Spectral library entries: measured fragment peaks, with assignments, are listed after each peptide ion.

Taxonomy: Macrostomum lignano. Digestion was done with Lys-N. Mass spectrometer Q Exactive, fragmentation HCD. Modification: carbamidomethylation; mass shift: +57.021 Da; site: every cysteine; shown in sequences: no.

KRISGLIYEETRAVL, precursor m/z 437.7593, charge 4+
101.072	57	?
102.056	406	E immonium
104.108	291	?
105.034	47	?
110.072	110	?
112.088	50	R-NH3 immonium
115.087	57	?
116.071	93	?
118.087	94	?
119.050	77	?
120.081	367	?
129.103	200	?
130.050	67	?
130.065	78	?
132.102	489	y1
136.076	999	Y immonium
141.102	61	?
143.118	85	?
159.092	67	?
166.087	125	?
169.098	89	?
171.113	60	?
175.119	60	?
178.054	61	?
183.150	46	?
184.074	346	?
197.129	57	?
201.124	60	?
263.139	79	?
286.177	104	?
293.113	45	?
314.219	247	?
328.216	126	b6++
370.761	574	?
384.759	176	b7++
387.200	54	int. ETR
395.752	59	?
400.268	47	?
418.220	62	?
420.178	59	?
452.294	71	?
458.310	52	y4
516.243	53	int. EETR
542.345	51	b5
559.357	234	y5
587.279	69	?
589.372	178	?
627.431	163	a6
638.401	73	b6-NH3
655.426	507	b6
658.352	53	?
670.390	65	y6-H2O
679.305	99	?
686.346	45	?
688.400	181	y6
722.346	54	?
723.908	115	b12++
740.515	133	a7
745.429	85	?
750.344	86	?
768.510	181	b7
799.432	45	y7-H2O
818.494	100	?
821.416	65	?
Probability correct: 99%